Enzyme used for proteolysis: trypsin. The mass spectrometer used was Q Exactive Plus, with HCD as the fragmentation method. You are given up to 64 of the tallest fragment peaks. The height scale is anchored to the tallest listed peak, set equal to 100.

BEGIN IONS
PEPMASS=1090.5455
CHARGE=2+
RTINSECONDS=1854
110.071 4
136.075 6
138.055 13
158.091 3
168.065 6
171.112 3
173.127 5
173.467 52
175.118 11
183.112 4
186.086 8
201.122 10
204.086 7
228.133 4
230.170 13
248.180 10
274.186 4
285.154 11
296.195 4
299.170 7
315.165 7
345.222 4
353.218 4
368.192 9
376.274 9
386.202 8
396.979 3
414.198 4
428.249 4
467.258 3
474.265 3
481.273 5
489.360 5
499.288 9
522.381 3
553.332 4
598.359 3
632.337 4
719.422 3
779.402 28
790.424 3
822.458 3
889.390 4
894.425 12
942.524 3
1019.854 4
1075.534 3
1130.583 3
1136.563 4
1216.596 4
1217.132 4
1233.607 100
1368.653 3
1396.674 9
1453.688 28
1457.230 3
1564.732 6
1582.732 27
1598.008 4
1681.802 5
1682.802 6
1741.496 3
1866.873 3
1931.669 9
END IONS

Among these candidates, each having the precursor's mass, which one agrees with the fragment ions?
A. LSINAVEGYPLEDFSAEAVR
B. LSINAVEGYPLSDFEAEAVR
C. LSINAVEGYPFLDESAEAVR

It's A: LSINAVEGYPLEDFSAEAVR.

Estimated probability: 99%
Marked peaks: 136.075: immonium Y, 158.091: y1-NH3, 171.112: internal-AV, 173.127: a2, 175.118: y1, 183.112: b2-H2O, 186.086: internal-NA, 201.122: b2, 228.133: internal-IN, 274.186: y2, 285.154: internal-NAV, 296.195: b3-H2O, 299.170: internal-INA, 315.165: internal-SIN, 345.222: y3, 386.202: internal-SINA, 414.198: internal-NAVE, 428.249: b4, 474.265: y4, 481.273: b5-H2O, 499.288: b5, 598.359: b6, 632.337: y6, 779.402: y7, 894.425: y8, 1136.563: y10, 1233.607: y11, 1396.674: y12, 1453.688: y13, 1564.732: y14-H2O, 1582.732: y14, 1681.802: y15, 1682.802: y15 M+1, 1866.873: y17